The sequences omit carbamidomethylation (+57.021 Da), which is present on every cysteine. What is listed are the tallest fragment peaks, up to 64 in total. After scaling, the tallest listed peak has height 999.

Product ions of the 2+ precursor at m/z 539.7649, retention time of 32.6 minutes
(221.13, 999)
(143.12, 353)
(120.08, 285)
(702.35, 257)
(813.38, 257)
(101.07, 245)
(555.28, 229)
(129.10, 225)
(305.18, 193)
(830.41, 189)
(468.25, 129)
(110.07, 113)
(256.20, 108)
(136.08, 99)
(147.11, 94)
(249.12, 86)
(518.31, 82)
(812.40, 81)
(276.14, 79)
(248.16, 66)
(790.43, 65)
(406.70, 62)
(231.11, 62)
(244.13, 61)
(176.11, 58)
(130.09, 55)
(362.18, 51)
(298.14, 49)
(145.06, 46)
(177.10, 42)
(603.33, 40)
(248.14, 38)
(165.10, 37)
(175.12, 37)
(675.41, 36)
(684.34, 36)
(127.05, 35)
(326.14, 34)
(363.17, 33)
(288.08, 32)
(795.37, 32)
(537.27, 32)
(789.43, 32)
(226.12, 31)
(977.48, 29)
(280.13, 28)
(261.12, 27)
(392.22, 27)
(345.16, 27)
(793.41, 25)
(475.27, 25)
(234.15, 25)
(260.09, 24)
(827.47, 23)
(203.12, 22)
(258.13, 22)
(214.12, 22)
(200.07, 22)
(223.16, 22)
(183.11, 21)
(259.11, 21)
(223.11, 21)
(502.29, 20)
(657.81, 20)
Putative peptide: TFQFSYGTK, 99%
PTMs: none; Error: +2.0 ppm; From protein: Sorting and assembly machinery component 50 homolog (SAMM50, Q9Y512); Position in protein: 160-168; Protein's organism: Homo sapiens; Observed mass: 1077.515 Da; Order not shown by the fragments: none
What each peak is: 147.11 [y1], 248.16 [y2], 305.18 [y3], 468.25 [y4], 555.28 [y5], 702.35 [y6], 830.41 [y7], 977.48 [y8], 249.12 [b2], 129.10 [y1-H2O], 130.09 [y1-NH3], 537.27 [y5-H2O], 684.34 [y6-H2O], 812.40 [y7-H2O], 813.38 [y7-NH3], 406.70 [y7-H2O++], 231.11 [b2-H2O], 221.13 [a2], 248.14 [int FQ-CO], 276.14 [int FQ], 345.16 [int QFS-H2O], 363.17 [int QFS], 101.07 [imm Q], 120.08 [imm F], 136.08 [imm Y]

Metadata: Sample source (organism): Homo sapiens. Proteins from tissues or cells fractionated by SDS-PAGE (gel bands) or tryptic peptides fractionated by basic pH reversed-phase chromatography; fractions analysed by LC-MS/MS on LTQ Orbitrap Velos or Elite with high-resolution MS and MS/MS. Experimental condition: clinical group: histologically normal; time: adult; material: heart; extract: basic reversed-phase peptide fractionation; method: basic reversed-phase fractionation, LTQ Orbitrap Velos; fraction: 25. Peptides were fragmented with HCD.